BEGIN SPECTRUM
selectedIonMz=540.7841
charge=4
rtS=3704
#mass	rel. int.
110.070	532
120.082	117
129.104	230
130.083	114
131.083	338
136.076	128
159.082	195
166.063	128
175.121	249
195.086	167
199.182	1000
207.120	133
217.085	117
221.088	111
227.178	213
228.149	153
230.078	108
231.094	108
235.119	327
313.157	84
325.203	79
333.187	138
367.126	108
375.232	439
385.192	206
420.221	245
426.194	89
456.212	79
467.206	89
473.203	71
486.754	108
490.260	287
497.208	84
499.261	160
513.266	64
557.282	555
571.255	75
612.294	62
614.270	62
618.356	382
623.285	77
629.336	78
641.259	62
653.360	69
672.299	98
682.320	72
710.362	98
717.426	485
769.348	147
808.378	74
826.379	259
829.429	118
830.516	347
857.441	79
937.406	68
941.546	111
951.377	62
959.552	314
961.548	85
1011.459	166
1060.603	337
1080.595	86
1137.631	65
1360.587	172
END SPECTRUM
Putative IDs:
#1 LILLLPHGYEGQGPDHSSAR [0.99]
Modified residues: none; Chemical formula: C96H150N28O29; Theoretical neutral mass: 2159.1124 Da; Share of listed intensity explained: 35%; Bond coverage: 10 of 19; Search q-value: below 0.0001; Protein match: 2-oxoglutarate dehydrogenase E1/E2 component (odhA, Q8NRC3); Location: 1002-1021; Taxon: Corynebacterium glutamicum; Order not fixed by the main ion series: L3-H7, G8-E10, G11-Q12, S18-A19
Identified fragments:
- 199.182: a2
- 557.282: y5
- 110.070: imm(H)
- 826.379: y8
- 175.121: y1
- 420.221: y4
- 227.178: b2
- 1360.587: y13
- 1011.459: y10
- 769.348: y7
- 333.187: y3
- 136.076: imm(Y)
- 672.299: y6
- 808.378: y8-H2O
- 937.406: y9-NH3
Another precursor seems to contribute: SATDNATELVKDLSR (3+), giving y3 375.232, y4 490.260, y5 618.356, y6 717.426, y8 959.552, y9 1060.603

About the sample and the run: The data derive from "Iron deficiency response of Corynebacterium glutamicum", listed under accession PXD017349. Organism of origin: Corynebacterium glutamicum ATCC 13032. Cells disrupted by bead beating; soluble proteins digested in solution with trypsin; ultrafiltered through a 10 kDa filter; nanoLC-MS/MS shotgun (DDA) and SWATH-MS on a TripleTOF 6600. The digest was prepared with trypsin. Source instrument: TripleTOF 6600.